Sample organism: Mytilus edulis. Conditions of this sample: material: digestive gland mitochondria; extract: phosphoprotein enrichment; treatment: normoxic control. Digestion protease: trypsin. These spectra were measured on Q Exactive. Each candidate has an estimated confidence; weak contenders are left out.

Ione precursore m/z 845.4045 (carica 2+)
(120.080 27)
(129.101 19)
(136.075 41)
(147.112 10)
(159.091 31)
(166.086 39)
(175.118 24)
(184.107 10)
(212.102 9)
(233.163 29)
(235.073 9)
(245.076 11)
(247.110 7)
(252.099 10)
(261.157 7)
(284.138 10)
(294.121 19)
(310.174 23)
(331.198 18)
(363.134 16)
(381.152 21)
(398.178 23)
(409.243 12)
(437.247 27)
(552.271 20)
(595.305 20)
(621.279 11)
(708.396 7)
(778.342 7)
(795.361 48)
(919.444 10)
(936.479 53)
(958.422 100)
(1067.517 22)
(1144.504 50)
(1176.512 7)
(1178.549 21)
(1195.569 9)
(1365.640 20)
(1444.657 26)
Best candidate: FISM(+15.99)QMGGNLGEVYK
Match confidence: 0.99
Modified residues: oxidation on M4 | Molecular formula: C74H116N18O23S2 | Theoretical neutral mass: 1688.7902 Da | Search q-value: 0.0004 | Stretches of unproven order: F1-I2, S3-M4, G7-N9, G11-E12
Peak identities:
mz,ion
120.080,imm(F)
129.101,y1-H2O
136.075,imm(Y)
147.112,y1
233.163,a2
261.157,b2
310.174,y2
363.134,SM(+15.99)Q internal
409.243,y3
595.305,y5
708.396,y6
919.444,y9-NH3
936.479,y9
1067.517,y10
1178.549,y11-NH3
1195.569,y11
1365.640,y13-CH4SO